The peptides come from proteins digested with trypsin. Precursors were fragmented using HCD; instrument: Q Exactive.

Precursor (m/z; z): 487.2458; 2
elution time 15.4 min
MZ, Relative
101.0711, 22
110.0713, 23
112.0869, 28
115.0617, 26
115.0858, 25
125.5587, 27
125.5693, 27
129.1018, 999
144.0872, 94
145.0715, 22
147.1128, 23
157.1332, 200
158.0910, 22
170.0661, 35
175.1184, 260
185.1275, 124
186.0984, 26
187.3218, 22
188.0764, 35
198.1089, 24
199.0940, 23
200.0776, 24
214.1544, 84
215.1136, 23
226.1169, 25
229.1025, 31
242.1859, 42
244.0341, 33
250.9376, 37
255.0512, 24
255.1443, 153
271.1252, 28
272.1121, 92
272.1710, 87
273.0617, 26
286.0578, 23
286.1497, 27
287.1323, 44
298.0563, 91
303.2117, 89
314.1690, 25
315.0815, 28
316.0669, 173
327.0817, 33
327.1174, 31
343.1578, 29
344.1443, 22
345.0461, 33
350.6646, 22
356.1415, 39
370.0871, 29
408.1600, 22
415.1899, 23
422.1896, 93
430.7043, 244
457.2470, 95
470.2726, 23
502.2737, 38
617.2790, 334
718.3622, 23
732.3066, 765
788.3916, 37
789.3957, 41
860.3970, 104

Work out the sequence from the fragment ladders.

Precursor record: m/z 487.2458 | charge 2+ | neutral mass 972.477 Da.

y ladder (C-terminus first), start = water + proton (19.018):
y1 175.1184: +156.1006 = R
y2 272.1710: +97.0526 = P
y4 457.2470: +185.0760 = tentatively A + N, or G + Q, order unknown
y5 617.2790: +160.0320 = C(+57.02)
y6 732.3066: +115.0276 = D
y7 860.3970: +128.0904 = K
Taking the last y ion from MH+ leaves 113.09 = L/I

Result: LKDC(+57.02)<185.0760>PR, incomplete where a mass is shown. L = Leu or Ile.

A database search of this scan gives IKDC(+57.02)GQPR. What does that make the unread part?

185.0760 Da is GQ, whose residues add up to 185.080.
Peptide mass: 972.481 Da (calculated).

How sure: 0.99
Assigned peaks: {"175.1184": "y1 +R", "272.1710": "y2 +P", "457.2470": "y4 +GQ", "617.2790": "y5 +C(+57.02)", "732.3066": "y6 +D", "860.3970": "y7 +K", "430.7043": "y7++", "242.1859": "b2 +IK", "158.0910": "y1-NH3", "255.1443": "y2-NH3", "422.1896": "y7-NH3++", "226.1169": "QP internal", "101.0711": "immonium Q", "112.0869": "immonium R-NH3"}